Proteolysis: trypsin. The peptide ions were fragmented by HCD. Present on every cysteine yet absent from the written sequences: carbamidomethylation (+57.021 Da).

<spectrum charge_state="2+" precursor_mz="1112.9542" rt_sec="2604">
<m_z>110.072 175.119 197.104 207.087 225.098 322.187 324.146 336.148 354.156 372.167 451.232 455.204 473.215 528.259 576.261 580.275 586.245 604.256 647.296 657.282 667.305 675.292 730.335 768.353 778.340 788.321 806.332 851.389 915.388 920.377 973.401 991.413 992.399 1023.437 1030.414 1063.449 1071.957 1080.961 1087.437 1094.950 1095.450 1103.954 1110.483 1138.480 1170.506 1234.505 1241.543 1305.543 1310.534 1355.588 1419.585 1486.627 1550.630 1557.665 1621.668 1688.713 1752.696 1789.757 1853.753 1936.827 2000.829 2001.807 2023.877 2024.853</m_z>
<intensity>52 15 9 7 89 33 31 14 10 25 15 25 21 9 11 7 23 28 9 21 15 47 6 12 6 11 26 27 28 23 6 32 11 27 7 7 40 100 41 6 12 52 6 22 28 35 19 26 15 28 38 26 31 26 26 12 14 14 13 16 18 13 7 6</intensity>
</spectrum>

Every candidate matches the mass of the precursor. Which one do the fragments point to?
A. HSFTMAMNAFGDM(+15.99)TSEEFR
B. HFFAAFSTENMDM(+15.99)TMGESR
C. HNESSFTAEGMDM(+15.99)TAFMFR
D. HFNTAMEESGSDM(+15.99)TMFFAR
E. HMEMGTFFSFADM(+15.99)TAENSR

Choice A, HSFTMAMNAFGDM(+15.99)TSEEFR.

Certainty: 99%
Assignments:
precursor-CH4SO²⁺: 1080.961
b2: 225.098
precursor-H2O²⁺: 1103.954
immonium H: 110.072
b6: 675.292
y9: 1087.437
y12: 1419.585
y10: 1234.505
y2: 322.187
b9: 991.413
y13: 1550.630
y10-CH4SO: 1170.506
y12-CH4SO: 1355.588
b5: 604.256
y7: 915.388
y9-CH4SO: 1023.437
y7-CH4SO: 851.389
y14: 1621.668
y13-CH4SO: 1486.627
b7: 806.332
y11: 1305.543
y14-CH4SO: 1557.665
b3: 372.167
b4-H2O: 455.204
b8: 920.377
b5-H2O: 586.245
b10: 1138.480
b6-H2O: 657.282
b4: 473.215
y11-CH4SO: 1241.543
y17: 2000.829
y17-CH4SO: 1936.827
y3: 451.232
b12: 1310.534
y5: 667.305
y1: 175.119
y16-CH4SO: 1789.757
y15: 1752.696
y16: 1853.753
y15-CH4SO: 1688.713
y6: 768.353
y17-NH3²⁺: 992.399
b7-H2O: 788.321
a5: 576.261
b3-H2O: 354.156
a6: 647.296
a2: 197.104
y4: 580.275
b2-H2O: 207.087
y8: 1030.414
a7: 778.340
a10: 1110.483
b9-H2O: 973.401